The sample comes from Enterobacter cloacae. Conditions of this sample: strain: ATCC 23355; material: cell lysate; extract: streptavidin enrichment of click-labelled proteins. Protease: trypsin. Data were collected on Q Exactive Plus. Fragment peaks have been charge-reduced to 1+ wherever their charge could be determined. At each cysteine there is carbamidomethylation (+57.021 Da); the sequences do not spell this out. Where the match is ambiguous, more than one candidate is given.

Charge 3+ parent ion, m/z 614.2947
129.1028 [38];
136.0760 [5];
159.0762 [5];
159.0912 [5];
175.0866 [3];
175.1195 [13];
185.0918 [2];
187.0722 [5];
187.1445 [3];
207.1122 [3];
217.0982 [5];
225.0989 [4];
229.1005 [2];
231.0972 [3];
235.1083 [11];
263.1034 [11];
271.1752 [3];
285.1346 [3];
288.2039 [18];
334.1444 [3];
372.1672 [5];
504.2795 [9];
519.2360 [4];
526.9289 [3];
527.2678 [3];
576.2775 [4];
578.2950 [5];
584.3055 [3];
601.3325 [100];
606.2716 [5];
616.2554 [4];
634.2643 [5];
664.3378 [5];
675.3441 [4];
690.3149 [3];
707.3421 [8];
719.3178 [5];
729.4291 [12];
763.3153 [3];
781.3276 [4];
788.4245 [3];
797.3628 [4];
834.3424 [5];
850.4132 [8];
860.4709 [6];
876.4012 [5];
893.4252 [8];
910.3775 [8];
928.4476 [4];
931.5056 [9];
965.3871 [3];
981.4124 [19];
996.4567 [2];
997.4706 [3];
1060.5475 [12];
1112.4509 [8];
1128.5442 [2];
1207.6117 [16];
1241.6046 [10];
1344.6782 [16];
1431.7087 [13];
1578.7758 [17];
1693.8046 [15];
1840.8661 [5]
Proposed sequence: FDFSHFEAMKPSEIR
ID confidence: very high, 99%
Molecular formula: C84H121N21O24S
Theoretical neutral mass: 1839.8614 Da
Backbone bonds with an ion: 13 of 14
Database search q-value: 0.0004
Order not shown by the fragments: S12-E13
Peak labels: 175.1195 (y1), 185.0918 (int(PS)), 225.0989 (int(SH)), 235.1083 (a2), 263.1034 (b2), 271.1752 (y2-NH3), 285.1346 (int(HF)), 288.2039 (y2), 372.1672 (int(FSH)), 504.2795 (y4), 519.2360 (int(FSHF)), 526.9289 (y13(3+)), 527.2678 (y13(3+) iso1), 584.3055 (y5-NH3), 601.3325 (y5), 606.2716 (a5), 616.2554 (b5-H2O), 634.2643 (b5), 729.4291 (y6), 763.3153 (b6-H2O), 781.3276 (b6), 860.4709 (y7), 910.3775 (b7), 931.5056 (y8), 981.4124 (b8), 1060.5475 (y9), 1112.4509 (b9), 1207.6117 (y10), 1344.6782 (y11), 1431.7087 (y12), 1578.7758 (y13), 1693.8046 (y14), 1840.8661 (precursor)